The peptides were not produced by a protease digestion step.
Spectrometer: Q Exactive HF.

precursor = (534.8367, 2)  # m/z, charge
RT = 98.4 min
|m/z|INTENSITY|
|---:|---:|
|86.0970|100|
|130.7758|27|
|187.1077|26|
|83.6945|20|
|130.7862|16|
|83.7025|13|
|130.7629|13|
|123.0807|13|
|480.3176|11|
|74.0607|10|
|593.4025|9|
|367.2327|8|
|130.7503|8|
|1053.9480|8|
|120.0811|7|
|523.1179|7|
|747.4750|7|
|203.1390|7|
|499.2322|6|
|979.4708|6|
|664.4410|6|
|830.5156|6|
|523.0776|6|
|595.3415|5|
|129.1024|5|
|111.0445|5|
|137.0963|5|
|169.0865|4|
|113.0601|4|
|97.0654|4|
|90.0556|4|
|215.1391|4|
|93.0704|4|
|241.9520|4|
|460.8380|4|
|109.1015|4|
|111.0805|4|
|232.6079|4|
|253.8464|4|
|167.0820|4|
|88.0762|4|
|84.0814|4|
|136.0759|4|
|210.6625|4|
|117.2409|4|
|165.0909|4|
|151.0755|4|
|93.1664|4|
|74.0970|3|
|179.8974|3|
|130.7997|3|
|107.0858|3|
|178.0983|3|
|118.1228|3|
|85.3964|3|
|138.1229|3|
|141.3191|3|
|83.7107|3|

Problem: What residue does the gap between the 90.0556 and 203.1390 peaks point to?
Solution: With a residue mass of 113.0841, leucine or isoleucine (L/I) matches the gap of 113.0834.

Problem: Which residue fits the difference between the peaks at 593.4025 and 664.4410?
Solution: That is a gap of 71.0385, so it matches alanine (A) (residue mass 71.0371).

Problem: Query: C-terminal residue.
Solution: Alanine (A)

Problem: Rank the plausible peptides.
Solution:
- LPVGLIATTLA	firm, 99%

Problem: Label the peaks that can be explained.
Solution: imm(T) = 74.06, imm(L/I) = 86.10, y1 = 90.06, y2 = 203.14, b4 = 367.23, b5 = 480.32, b6 = 593.40, b7 = 664.44, b8-H2O = 747.48

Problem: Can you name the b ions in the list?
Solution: b4, b5, b6 and b7.

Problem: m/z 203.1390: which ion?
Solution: The identity of the m/z 203.1390 peak is y2: the last 2 residues (LA), charge 1+.